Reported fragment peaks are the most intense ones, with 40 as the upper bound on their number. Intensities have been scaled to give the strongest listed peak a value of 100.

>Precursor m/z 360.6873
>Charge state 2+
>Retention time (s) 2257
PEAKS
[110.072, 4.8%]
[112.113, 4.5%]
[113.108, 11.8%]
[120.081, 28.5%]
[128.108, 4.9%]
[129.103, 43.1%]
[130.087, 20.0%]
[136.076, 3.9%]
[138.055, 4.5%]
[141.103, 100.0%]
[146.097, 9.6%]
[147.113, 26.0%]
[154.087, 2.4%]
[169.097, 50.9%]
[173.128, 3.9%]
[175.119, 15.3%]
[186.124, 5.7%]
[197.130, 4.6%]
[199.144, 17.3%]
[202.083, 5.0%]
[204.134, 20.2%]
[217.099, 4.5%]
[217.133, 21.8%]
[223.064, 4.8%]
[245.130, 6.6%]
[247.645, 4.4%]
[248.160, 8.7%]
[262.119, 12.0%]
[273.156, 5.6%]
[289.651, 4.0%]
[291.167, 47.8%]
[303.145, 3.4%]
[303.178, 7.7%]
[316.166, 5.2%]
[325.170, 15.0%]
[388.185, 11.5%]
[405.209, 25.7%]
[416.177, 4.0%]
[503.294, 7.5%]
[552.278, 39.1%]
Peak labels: y1 +K at 147.113 | y2 +G at 204.134 | y3 +S at 291.167 | y4 +N at 405.209 | y5 +F at 552.278 | b2 +[Delta:H(2)C(2)]-AA at 169.097 | b3 +F at 316.166 | y1-H2O at 129.103 | y1-NH3 at 130.087 | y2-H2O at 186.124 | y3-H2O at 273.156 | y4-NH3 at 388.185 | a2 at 141.103 | int(NS) at 202.083 | int(FN) at 262.119 | Imm-F at 120.081
Possible sequences:
1) [Delta:H(2)C(2)]-AAFNSGK (85%)
PTMs: an acetaldehyde adduct on the N-terminus
Calculated mass: 719.3602 Da
Precursor mass error: -0.3 ppm
Bonds covered: 5 of 6
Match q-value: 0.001
Protein match: Glyceraldehyde-3-phosphate dehydrogenase (GAPDH, P04406)
Position in protein: 21-27
Taxon: Homo sapiens
Neutral mass: 719.360 Da
Order taken from the database: A1-A2

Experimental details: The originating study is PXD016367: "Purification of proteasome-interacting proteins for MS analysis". Organism of origin: Homo sapiens. The protease used was trypsin. The instrument was Q Exactive, and the fragmentation method was HCD.